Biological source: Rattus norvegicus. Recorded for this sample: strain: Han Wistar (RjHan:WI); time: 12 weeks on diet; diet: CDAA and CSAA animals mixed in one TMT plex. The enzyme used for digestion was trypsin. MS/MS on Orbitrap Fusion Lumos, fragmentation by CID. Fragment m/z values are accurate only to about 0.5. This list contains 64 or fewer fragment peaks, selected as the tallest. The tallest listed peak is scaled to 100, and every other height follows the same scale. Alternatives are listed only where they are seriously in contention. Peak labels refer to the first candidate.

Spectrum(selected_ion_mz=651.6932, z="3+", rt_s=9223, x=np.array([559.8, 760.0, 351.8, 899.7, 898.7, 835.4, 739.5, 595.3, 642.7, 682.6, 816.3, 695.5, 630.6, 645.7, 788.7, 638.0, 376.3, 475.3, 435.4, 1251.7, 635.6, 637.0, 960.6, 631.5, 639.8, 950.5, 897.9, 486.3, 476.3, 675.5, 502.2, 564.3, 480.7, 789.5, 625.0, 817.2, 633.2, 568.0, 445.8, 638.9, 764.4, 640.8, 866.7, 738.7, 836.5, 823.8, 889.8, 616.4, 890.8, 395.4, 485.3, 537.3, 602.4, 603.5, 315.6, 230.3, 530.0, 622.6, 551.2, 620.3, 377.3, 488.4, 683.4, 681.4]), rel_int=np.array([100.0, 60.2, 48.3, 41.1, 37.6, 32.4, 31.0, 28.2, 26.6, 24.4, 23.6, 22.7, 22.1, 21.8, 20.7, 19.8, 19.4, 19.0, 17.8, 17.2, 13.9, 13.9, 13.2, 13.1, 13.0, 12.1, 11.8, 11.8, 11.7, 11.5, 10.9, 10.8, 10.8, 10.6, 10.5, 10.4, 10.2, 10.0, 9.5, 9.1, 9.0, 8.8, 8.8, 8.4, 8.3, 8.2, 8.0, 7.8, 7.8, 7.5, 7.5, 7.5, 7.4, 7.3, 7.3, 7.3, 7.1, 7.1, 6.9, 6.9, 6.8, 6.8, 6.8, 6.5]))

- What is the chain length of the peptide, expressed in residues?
  The peptide is 13 residues long.

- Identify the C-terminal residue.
  Arginine, written R.

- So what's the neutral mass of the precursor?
  Computed: 1952.058 Da. Method: (m/z − 1.00728) × 3.

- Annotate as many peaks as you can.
  351.8: b2++, 395.4: b3++, 435.4: y3, 445.8: b4++, 559.8: b6++, 564.3: y4, 595.3: b7++, 695.5: b9++, 760.0: b10++, 764.4: y6, 835.4: y7, 836.5: y7 iso1, 950.5: y8, 1251.7: y11

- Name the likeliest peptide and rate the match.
  [TMT6plex]-K[TMT6plex]DSTLDAAEEIFR - 99%

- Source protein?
  Kynurenine--oxoglutarate transaminase 3 (Kyat3, Q58FK9), residues 435 to 447; number of other genes with the same peptide: 1.

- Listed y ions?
  y3, y4, y6, y7, y8 and y11.

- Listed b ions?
  b2, b3, b4, b6, b7, b9 and b10.

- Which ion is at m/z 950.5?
  The peak at m/z 950.5 comes from y8, that is, the last 8 residues (DAAEEIFR), charge 1+.